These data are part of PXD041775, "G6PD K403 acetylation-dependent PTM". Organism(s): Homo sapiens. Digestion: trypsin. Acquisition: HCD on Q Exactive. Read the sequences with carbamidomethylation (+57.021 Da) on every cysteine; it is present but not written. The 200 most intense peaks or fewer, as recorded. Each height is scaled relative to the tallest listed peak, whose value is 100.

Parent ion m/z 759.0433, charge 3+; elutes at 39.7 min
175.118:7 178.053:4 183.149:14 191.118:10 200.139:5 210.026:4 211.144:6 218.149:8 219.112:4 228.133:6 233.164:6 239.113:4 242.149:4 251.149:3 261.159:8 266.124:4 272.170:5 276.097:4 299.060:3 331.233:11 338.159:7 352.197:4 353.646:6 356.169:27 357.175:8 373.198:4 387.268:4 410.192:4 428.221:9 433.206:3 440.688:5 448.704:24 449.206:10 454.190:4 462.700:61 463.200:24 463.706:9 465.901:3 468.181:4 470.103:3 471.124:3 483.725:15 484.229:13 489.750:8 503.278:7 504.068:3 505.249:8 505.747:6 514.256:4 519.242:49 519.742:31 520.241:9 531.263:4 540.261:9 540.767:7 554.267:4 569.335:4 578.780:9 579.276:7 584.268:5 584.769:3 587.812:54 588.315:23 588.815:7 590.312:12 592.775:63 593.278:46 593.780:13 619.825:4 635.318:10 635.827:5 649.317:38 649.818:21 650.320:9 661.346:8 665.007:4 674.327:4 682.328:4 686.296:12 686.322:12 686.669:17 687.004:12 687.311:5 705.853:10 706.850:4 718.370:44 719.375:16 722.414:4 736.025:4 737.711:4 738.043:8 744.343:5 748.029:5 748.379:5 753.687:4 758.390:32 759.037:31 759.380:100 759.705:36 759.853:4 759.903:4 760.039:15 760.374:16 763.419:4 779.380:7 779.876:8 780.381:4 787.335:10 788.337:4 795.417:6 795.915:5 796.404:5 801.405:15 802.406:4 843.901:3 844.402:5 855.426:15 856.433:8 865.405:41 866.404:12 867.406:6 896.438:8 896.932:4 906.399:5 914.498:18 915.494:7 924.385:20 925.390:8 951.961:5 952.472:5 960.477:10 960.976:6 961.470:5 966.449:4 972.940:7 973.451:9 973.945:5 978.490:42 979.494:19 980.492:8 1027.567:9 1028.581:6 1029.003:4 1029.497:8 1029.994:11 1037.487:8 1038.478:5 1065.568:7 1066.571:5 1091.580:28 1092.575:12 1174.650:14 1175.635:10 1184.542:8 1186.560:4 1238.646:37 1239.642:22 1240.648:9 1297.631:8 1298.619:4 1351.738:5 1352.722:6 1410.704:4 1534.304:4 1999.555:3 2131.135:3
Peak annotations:
ion	m/z
y2 +AK	218.15
y3 +L	331.23
y5 +GD	503.28
y6 +S	590.31
y7 +A	661.35
y8 +G	718.37
y9 +M[Oxidation]	865.41
y9^2	433.21
y10 +I	978.49
y10^2	489.75
y11 +I	1091.58
y12 +F	1238.65
y12^2	619.83
y13 +I	1351.74
y15^2 +TH	795.42
y17^2 +SD	896.44
y18^2 +Q	960.48
y19^2 +H	1029.00
b2 +AF	219.11
b3 +H	356.17
b6 +QSD	686.30
b7 +T	787.34
b8 +H	924.39
b8^2	462.70
b9 +I	1037.49
b9^2	519.24
b10 +F	1184.54
b10^2	592.78
b11 +I	1297.63
b11^2	649.32
b12 +I	1410.70
b12^2	705.85
b13^2 +M[Oxidation]	779.38
b18^2	972.94
b19^2 +L	1029.50
y2-18	200.14
y9-64	801.41
y12-64	1174.65
y15-64^2	763.42
y18-17^2	951.96
b3-18	338.16
b8-17^2	454.19
b10-17^2	584.27
a2	191.12
p-64^3	737.71
p^3	759.04
int. IF-28	233.16
int. TH	239.11
int. HI	251.15
int. IF	261.16
int. HQ	266.12
int. THI	352.20
int. GDLA	357.18
int. HQSD	468.18
b8^2 13C	463.20
b8^2 13C2	463.71
b9^2 13C	519.74
b9^2 13C2	520.24
b10-17^2 13C	584.77
b10^2 13C	593.28
b10^2 13C2	593.78
b11^2 13C	649.82
b11^2 13C2	650.32
y8 13C	719.38
p-64^3 13C	738.04
b13^2 13C	779.88
b13^2 13C2	780.38
b7 13C	788.34
y15^2 13C	795.92
y9-64 13C	802.41
y9 13C	866.40
y9 13C2	867.41
y17^2 13C	896.93
b8 13C	925.39
y18^2 13C	960.98
y18^2 13C2	961.47
y10 13C	979.49
y10 13C2	980.49
b19^2 13C	1029.99
y11 13C	1092.58
y12 13C	1239.64
y12 13C2	1240.65
Putative IDs:
* AFHQSDTHIFIIM[Oxidation]GASGDLAK (99%)
Formula: C101H155N27O31S | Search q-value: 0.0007 | Protein match: Glucose-6-phosphate 1-dehydrogenase (G6PD, P11413) | Location: 25-45 | Species: Homo sapiens | Observed mass: 2274.108 Da | Cleavage: one end was not made by the enzyme